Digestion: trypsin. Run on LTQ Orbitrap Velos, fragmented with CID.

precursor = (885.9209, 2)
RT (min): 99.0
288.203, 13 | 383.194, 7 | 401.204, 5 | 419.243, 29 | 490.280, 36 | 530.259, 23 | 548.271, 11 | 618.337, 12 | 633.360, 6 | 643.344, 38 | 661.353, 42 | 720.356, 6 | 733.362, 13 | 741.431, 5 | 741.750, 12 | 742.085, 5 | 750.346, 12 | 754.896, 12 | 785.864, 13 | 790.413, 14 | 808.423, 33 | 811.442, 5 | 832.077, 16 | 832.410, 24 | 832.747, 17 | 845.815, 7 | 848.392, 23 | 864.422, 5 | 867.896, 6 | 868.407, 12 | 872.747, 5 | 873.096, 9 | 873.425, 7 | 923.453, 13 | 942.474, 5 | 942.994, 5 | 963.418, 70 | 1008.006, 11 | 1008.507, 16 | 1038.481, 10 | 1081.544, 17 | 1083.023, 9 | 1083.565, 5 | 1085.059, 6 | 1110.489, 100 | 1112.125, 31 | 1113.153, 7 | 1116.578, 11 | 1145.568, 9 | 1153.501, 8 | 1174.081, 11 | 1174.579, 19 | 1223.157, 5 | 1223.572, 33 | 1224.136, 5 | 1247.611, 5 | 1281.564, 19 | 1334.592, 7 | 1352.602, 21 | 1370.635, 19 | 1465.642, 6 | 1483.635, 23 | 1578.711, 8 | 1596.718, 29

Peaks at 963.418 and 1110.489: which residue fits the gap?
The two peaks differ by 147.071; this matches phenylalanine (F), residue mass 147.068.

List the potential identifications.
SLAEFLFDDDQAMIR (0.99)

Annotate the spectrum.
- y2, 288.203
- b4-H2O, 383.194
- b4, 401.204
- y3, 419.243
- y4, 490.280
- b5-H2O, 530.259
- b5, 548.271
- y5, 618.337
- a6, 633.360
- b6-H2O, 643.344
- b6, 661.353
- y6, 733.362
- y12++, 750.346
- y13++, 785.864
- b7-H2O, 790.413
- b7, 808.423
- y7, 848.392
- b8, 923.453
- y8, 963.418
- b9, 1038.481
- y9, 1110.489
- b10, 1153.501
- y10, 1223.572
- b11, 1281.564
- b12-H2O, 1334.592
- b12, 1352.602
- y11, 1370.635
- b13-H2O, 1465.642
- b13, 1483.635
- b14-H2O, 1578.711
- b14, 1596.718

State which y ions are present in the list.
y2, y3, y4, y5, y6, y7, y8, y9, y10, y11, y12 and y13.

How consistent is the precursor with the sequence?
The calculated m/z is 885.9220, so the error is -1.2 ppm.

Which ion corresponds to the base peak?
The m/z 1110.489 peak is y9, meaning the last 9 residues (FDDDQAMIR), charge 1+.